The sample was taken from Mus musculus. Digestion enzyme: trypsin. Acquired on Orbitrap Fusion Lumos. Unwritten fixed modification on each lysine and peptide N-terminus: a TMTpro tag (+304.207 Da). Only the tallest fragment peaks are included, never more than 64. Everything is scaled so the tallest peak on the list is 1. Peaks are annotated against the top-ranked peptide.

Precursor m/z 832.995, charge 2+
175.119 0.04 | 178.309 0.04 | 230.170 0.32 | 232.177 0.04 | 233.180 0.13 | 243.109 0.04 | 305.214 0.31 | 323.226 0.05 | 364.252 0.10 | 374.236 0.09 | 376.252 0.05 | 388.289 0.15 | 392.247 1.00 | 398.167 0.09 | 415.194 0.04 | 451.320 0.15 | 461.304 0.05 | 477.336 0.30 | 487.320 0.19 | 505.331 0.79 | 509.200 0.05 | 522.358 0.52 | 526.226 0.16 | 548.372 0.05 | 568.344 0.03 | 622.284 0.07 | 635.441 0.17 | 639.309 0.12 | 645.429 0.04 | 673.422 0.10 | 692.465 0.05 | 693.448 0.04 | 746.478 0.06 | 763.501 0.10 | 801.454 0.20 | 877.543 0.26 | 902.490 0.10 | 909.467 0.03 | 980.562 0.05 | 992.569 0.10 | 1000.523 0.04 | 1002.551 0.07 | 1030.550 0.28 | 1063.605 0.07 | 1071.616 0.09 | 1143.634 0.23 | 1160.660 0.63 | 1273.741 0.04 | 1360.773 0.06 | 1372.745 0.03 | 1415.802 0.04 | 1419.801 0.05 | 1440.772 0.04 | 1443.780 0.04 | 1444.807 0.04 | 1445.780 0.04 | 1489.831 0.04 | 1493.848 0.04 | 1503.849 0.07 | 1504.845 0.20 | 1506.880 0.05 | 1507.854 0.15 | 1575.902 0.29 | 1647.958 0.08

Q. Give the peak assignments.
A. y2 522.358; y3 635.441; y4 763.501; y5 877.543; y6 992.569; y7 1063.605; y8 1160.660; y9 1273.741; b1 392.247; b2 505.331; b4 673.422; b6 902.490; b7 1030.550; b8 1143.634; y4-NH3 746.478; b2-H2O 487.320; a1 364.252; a2 477.336; a4 645.429; a7 1002.551; int(NQ) 243.109; int(PADN) 398.167; int(PADNQ) 526.226; int(PADNQI) 639.309; intact tag 305.214

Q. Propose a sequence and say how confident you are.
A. SIPADNQIKA, 99%

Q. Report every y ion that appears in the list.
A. y2, y3, y4, y5, y6, y7, y8 and y9.

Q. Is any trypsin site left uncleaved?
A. Total missed: 1 (after K9).

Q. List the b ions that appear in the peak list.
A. b1, b2, b4, b6, b7 and b8.